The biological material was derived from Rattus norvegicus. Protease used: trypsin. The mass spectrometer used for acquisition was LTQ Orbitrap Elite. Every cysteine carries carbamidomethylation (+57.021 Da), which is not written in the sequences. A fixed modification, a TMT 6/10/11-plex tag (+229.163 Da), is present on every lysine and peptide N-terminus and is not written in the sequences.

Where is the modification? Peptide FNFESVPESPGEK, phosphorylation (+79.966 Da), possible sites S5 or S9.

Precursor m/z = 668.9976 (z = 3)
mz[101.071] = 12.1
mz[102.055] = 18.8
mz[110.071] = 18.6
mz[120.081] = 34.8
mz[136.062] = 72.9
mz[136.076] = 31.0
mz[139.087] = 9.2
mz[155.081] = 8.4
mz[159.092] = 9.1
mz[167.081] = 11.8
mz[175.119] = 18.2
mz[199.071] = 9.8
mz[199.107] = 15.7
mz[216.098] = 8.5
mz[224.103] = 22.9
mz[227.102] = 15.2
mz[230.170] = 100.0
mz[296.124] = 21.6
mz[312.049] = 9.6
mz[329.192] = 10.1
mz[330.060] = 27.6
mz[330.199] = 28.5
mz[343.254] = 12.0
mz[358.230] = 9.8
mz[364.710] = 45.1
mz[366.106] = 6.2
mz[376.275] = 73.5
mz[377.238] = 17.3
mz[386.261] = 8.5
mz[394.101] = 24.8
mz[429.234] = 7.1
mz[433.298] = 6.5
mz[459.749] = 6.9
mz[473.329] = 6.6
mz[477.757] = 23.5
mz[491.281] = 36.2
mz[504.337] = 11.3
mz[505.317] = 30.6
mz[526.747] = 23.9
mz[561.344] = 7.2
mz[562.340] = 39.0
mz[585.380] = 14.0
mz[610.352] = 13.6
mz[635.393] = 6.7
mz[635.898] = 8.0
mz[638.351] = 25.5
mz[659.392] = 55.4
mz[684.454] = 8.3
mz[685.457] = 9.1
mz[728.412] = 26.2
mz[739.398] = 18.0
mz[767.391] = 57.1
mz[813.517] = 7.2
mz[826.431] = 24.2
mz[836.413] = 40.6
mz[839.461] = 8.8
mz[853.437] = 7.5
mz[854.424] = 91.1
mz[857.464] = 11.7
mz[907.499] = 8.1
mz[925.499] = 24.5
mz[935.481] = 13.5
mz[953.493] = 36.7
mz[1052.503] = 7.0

Answer: S9 (FNFESVPES(ph)PGEK). Putting the modification on S9 matches y(7)^2 at 526.747, b(5) at 854.424 and b(6) at 953.493; putting it on S5 does not.

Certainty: almost certain, 99%
Peak assignments:
102.055	imm E
120.081	imm F
155.081	internal PG
199.107	internal PE-28
227.102	internal PE
230.170	intact tag
330.199	y(4)^2
364.710	y(5)-98^2
376.275	y(1)
377.238	b(1)
394.101	internal PES(ph)
429.234	y(6)-98^2
477.757	y(7)-98^2
491.281	b(2)
505.317	y(2)
526.747	y(7)^2
562.340	y(3)
610.352	a(3)
638.351	b(3)
659.392	y(4)
728.412	y(5)-98
739.398	a(4)
767.391	b(4)
826.431	a(5)
836.413	b(5)-18
854.424	b(5)
857.464	y(6)-98
925.499	a(6)
935.481	b(6)-18
953.493	b(6)